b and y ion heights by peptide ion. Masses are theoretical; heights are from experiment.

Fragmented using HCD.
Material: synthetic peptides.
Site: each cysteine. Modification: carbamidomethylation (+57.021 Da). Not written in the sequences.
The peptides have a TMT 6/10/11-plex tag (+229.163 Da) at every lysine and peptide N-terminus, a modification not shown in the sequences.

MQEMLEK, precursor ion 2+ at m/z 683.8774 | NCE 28
[361.211, 81%] b1
[376.276, 100%] y1
[489.269, 45%] b2
[505.318, 41%] y2
[618.312, 62%] b3
[618.402, 32%] y3
[862.436, 30%] b5
[878.485, 32%] y5
[991.479, 45%] b6
[1006.544, 40%] y6

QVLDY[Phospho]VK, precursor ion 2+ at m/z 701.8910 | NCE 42
[358.229, 100%] b1
[376.276, 48%] y1
[457.297, 41%] b2
[475.344, 14%] y2
[570.381, 17%] b3
[685.408, 47%] b4
[718.374, 15%] y3
[833.401, 8%] y4
[928.438, 8%] b5
[946.485, 8%] y5
[1027.506, 3%] b6
[1045.553, 6%] y6

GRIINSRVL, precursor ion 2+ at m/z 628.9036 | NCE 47
[132.102, 42%] y1
[231.170, 50%] y2
[287.192, 42%] b1
[387.271, 24%] y3
[392.256, 32%] b5++
[435.772, 34%] b6++
[443.293, 74%] b2
[474.303, 32%] y4
[513.822, 61%] b7++
[563.356, 16%] b8++
[588.346, 53%] y5
[669.461, 16%] b4
[701.430, 61%] y6
[783.504, 18%] b5
[814.515, 55%] y7
[870.536, 100%] b6

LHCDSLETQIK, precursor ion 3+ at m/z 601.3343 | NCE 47
[240.660, 26%] b2++
[320.676, 16%] b3++
[343.254, 89%] b1
[376.276, 100%] y1
[378.189, 80%] b4++
[421.705, 30%] b5++
[480.313, 77%] b2
[489.360, 42%] y2
[617.418, 7%] y3
[640.344, 4%] b3
[718.466, 7%] y4
[755.371, 18%] b4
[842.403, 6%] b5
[847.509, 1%] y5
[955.487, 1%] b6

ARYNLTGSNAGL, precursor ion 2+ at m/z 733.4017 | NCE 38
[132.102, 10%] y1
[189.123, 14%] y2
[260.160, 4%] y3
[301.207, 2%] b1
[457.308, 3%] b2
[474.777, 8%] b6++
[503.288, 10%] b7++
[546.804, 29%] b8++
[603.825, 100%] b9++
[620.372, 1%] b3
[639.344, 24%] b10++
[667.854, 19%] b11++
[734.415, 3%] b4
[847.499, 2%] b5
[948.546, 2%] b6
[1005.568, 3%] b7
[1092.600, 5%] b8
[1206.643, 6%] b9
[1334.701, 1%] b11